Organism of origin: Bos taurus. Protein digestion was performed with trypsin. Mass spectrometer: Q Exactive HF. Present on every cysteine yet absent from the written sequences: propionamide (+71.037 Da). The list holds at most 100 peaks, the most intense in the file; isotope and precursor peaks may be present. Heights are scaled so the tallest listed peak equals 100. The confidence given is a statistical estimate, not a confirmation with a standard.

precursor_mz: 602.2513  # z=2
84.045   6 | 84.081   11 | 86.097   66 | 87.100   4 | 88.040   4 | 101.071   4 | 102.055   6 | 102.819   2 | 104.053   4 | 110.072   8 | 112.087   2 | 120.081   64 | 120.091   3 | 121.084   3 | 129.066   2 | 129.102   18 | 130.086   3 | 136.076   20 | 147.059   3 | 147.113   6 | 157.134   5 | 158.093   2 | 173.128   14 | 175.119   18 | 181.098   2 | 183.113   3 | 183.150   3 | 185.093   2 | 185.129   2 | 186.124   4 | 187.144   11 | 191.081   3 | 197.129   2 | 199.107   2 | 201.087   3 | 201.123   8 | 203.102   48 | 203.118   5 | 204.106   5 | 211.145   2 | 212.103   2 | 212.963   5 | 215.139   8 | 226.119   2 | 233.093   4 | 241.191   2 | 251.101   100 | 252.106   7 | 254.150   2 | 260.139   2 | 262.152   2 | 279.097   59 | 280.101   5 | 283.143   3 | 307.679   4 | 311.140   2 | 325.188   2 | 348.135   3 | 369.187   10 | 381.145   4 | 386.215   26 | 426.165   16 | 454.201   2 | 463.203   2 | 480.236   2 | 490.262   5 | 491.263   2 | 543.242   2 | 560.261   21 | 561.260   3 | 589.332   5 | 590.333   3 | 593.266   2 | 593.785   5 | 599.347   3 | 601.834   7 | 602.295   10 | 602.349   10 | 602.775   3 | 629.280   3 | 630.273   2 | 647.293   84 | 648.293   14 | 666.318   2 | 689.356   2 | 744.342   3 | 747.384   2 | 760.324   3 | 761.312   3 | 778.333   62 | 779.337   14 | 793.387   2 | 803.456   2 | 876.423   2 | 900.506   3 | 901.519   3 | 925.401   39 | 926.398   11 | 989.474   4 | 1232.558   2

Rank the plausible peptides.
#1 DYFMSCPNR, 0.99

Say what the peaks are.
175.119 [y1] | 386.215 [y3] | 560.261 [y4] | 647.293 [y5] | 778.333 [y6] | 925.401 [y7] | 463.203 [y7^2] | 279.097 [b2] | 426.165 [b3] | 158.093 [y1-17] | 369.187 [y3-17] | 629.280 [y5-18] | 760.324 [y6-18] | 761.312 [y6-17] | 454.201 [y7-18^2] | 88.040 [a1] | 251.101 [a2] | 212.103 [internal PN] | 283.143 [internal YF-28] | 311.140 [internal YF] | 104.053 [immonium M] | 112.087 [immonium R-17] | 120.081 [immonium F] | 136.076 [immonium Y] | 121.084 [immonium F iso1] | 252.106 [a2 iso1] | 280.101 [b2 iso1] | 561.260 [y4 iso1] | 648.293 [y5 iso1] | 779.337 [y6 iso1] | 926.398 [y7 iso1]

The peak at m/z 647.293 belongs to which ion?
At m/z 647.293 the ion is y5, which denotes the last 5 residues (SCPNR), charge 1+.

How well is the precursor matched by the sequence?
Theoretical m/z = 602.2497, thus error = +2.6 ppm.